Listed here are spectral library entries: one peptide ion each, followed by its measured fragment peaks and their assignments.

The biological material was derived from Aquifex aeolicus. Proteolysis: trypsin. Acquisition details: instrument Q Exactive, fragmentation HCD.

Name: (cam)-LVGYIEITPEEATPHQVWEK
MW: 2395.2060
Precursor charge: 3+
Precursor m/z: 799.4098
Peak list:
x=183.149 y=179
x=187.144 y=37 IT-CO internal
x=197.165 y=78
x=199.108 y=37 TP internal
x=211.144 y=130
x=212.103 y=41
x=215.102 y=42
x=215.140 y=153 IT internal
x=221.092 y=59 GY internal
x=227.103 y=66 PE internal
x=242.186 y=999 a2
x=243.134 y=196 IE internal
x=270.181 y=251 b2
x=282.182 y=47
x=286.139 y=75
x=312.191 y=79 ITP internal
x=326.170 y=55
x=327.203 y=387 b3
x=332.193 y=60
x=334.176 y=108 GYI internal
x=356.146 y=92 PEE internal
x=356.216 y=44 IEI internal
x=431.261 y=42
x=435.225 y=42
x=462.237 y=102 y3
x=463.220 y=150 GYIE internal
x=490.265 y=148 b4
x=510.219 y=51
x=528.236 y=42
x=558.825 y=39
x=561.300 y=43 y4
x=564.267 y=67
x=576.306 y=50
x=607.825 y=37
x=677.348 y=67
x=689.353 y=56 y5
x=716.849 y=40 y12-H2O 2+
x=725.849 y=251 y12 2+
x=726.352 y=252 y12 2+ 13C
x=730.364 y=42
x=732.392 y=78 b6
x=776.375 y=168 y13 2+
x=783.386 y=41
x=864.424 y=38
x=897.444 y=48 y15 2+
x=897.944 y=58 y15 2+ 13C
x=923.470 y=340 y7
x=989.470 y=63
x=1024.512 y=87 y8
x=1035.513 y=50 y17 2+
x=1044.522 y=221
x=1086.039 y=44
x=1095.047 y=219
x=1113.555 y=40 y19 2+
x=1117.623 y=61
x=1151.590 y=38
x=1188.654 y=87
x=1212.616 y=54
x=1224.603 y=82 y10
x=1354.652 y=53
x=1450.693 y=562 y12
x=1551.739 y=227 y13
x=1664.838 y=51 y14
x=1665.844 y=64 y14 13C
Assignment confidence: probable

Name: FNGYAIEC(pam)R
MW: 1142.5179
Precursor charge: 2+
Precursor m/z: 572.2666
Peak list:
x=158.093 y=34 y1-NH3
x=165.102 y=76
x=171.113 y=26
x=172.072 y=44 NG internal
x=175.087 y=23
x=175.119 y=160 y1
x=193.098 y=67
x=203.083 y=21
x=217.097 y=232
x=234.123 y=57 a2
x=245.092 y=200 b2-NH3
x=260.197 y=58
x=262.119 y=256 b2
x=274.119 y=27
x=283.144 y=32
x=288.202 y=30
x=301.130 y=46 b3-H2O
x=302.112 y=37 b3-NH3
x=319.141 y=202 b3
x=332.138 y=48 y2-NH3
x=335.134 y=57 NGY internal
x=349.165 y=260 y2
x=389.145 y=72
x=392.639 y=25
x=404.114 y=25
x=406.172 y=42 NGYA internal
x=419.172 y=66
x=421.163 y=20
x=430.246 y=35
x=436.101 y=21
x=436.197 y=49
x=437.182 y=294
x=443.172 y=26
x=454.206 y=47
x=460.196 y=26 y3-H2O
x=461.183 y=30 y3-NH3
x=463.197 y=38
x=478.208 y=290 y3
x=508.218 y=31
x=515.301 y=56
x=518.205 y=30
x=536.206 y=36
x=538.306 y=24
x=554.749 y=32
x=591.292 y=453 y4
x=622.274 y=28
x=645.304 y=27 y5-NH3
x=662.212 y=32
x=662.329 y=999 y5
x=662.444 y=31
x=713.387 y=26
x=731.395 y=75
x=732.387 y=25
x=770.406 y=61
x=771.421 y=26
x=825.395 y=222 y6
x=859.489 y=59
x=860.507 y=30
x=882.414 y=826 y7
x=961.420 y=97
x=979.431 y=36 y8-NH3
x=996.452 y=201 y8
x=1007.430 y=53
x=1091.425 y=22
Assignment confidence: probable